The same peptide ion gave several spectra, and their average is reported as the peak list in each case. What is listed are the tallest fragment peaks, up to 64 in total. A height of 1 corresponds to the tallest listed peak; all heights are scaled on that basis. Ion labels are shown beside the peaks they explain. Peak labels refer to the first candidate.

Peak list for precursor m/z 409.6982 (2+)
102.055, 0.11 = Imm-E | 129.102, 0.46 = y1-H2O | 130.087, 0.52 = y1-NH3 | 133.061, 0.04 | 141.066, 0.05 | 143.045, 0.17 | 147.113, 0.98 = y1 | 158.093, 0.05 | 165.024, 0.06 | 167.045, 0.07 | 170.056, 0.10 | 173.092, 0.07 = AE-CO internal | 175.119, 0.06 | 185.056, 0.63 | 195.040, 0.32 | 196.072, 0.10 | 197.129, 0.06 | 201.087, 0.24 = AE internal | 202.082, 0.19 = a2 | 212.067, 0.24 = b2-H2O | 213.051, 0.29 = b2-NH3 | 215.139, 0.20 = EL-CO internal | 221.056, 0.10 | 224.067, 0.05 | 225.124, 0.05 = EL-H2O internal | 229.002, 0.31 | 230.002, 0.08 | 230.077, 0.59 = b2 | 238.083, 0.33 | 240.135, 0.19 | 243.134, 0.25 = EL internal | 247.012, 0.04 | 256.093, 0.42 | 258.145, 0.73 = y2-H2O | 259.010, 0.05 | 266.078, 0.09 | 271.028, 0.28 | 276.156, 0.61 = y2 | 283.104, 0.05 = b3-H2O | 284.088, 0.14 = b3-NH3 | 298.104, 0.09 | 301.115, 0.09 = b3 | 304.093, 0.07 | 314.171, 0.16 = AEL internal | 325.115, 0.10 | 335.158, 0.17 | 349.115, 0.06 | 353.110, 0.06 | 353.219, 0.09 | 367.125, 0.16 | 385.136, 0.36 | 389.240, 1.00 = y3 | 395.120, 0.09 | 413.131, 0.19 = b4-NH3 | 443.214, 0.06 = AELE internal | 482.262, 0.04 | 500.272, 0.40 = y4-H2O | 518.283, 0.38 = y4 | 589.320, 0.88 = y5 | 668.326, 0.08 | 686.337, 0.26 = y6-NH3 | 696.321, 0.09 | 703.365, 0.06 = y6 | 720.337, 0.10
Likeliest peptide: DNAELEK [99%]
Formula: C33H55N9O15 | Share of listed intensity explained: 64% | Residues the ladder does not order: none

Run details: The sample derives from Homo sapiens. Dissociation method: HCD.